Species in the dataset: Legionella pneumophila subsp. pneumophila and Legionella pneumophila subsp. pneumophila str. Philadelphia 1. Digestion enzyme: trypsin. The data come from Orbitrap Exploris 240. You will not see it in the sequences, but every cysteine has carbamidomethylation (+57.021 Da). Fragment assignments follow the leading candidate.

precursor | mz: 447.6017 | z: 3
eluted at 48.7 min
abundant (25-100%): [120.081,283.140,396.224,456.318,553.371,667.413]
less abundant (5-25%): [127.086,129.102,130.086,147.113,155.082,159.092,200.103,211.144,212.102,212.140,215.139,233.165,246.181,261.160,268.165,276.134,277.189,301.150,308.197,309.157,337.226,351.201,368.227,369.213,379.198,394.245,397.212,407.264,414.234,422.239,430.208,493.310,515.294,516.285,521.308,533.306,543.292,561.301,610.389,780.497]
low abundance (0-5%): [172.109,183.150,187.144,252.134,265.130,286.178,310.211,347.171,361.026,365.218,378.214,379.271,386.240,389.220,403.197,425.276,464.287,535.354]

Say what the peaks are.
y1 +K (147.11); y2 +V (246.18); y4 +PL (456.32); y5 +P (553.37); y5++ (277.19); y6 +G (610.39); y7 +G (667.41); y8 +L (780.50); y9++ +F (464.29); b2 +QA (200.10); b3 +T (301.15); b4 +I (414.23); b5 +F (561.30); y1-H2O (129.10); y1-NH3 (130.09); b3-H2O (283.14); b4-H2O (396.22); b4-NH3 (397.21); b5-H2O (543.29); a2 (172.11); a4 (386.24); a5 (533.31); internal GP-CO (127.09); internal GP (155.08); internal PL-CO (183.15); internal TI-CO (187.14); internal PL (211.14); internal GGP (212.10); internal TI (215.14); internal IF-CO (233.17); internal GPP (252.13); internal IF (261.16); internal ATI-H2O (268.17); internal ATI (286.18); internal PPL (308.20); internal GGPP (309.16); internal PLV (310.21); internal GPPL (365.22); internal PPLV (407.26); imm(F) (120.08)

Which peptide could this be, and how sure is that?
QATIFLGGPPLVK
Match confidence: 0.99

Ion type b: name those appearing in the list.
b2, b3, b4 and b5.

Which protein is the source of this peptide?
Propionyl CoA carboxylase beta subunit (lpg1827, Q5ZUH1, Legionella pneumophila), residues 208 to 220.

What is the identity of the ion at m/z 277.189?
m/z 277.189, ion y5++, the last 5 residues (PPLVK), charge 2+.